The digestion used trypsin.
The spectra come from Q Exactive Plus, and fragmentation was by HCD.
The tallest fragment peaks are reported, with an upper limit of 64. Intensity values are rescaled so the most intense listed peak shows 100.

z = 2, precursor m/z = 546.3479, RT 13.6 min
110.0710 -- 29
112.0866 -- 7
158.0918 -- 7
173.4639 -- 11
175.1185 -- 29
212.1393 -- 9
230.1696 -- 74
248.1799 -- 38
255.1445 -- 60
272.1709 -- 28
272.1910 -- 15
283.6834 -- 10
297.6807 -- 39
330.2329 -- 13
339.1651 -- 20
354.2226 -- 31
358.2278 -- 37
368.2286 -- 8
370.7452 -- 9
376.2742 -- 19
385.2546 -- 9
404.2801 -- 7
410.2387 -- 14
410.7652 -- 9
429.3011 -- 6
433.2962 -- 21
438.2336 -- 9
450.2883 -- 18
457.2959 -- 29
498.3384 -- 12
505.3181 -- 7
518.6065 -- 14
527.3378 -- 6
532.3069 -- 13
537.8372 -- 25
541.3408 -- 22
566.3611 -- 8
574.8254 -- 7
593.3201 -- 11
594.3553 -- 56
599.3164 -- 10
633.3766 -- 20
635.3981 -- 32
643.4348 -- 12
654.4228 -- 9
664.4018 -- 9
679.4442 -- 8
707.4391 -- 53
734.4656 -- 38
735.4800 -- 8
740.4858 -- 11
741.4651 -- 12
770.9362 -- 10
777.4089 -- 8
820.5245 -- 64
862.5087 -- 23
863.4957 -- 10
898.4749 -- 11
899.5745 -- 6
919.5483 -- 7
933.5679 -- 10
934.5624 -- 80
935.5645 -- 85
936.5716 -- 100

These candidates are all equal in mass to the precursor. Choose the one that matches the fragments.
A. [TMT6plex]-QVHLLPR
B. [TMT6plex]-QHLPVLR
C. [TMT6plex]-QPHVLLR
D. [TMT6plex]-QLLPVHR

Select A ([TMT6plex]-QVHLLPR).

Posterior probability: 99%
Fragment annotation:
230.1696	cleaved tag
820.5245	b5
255.1445	y2-NH3
594.3553	b3
707.4391	b4
734.4656	y6
358.2278	b1
635.3981	y5
354.2226	b4++
457.2959	b2
110.0710	imm. H
175.1185	y1
272.1709	y2
537.8372	precursor-NH3++
450.2883	b6-H2O++
330.2329	a1
498.3384	y4
410.7652	b5++
385.2546	y3
368.2286	y3-NH3
566.3611	a3
679.4442	a4
112.0866	imm. R-NH3
158.0918	y1-NH3
429.3011	a2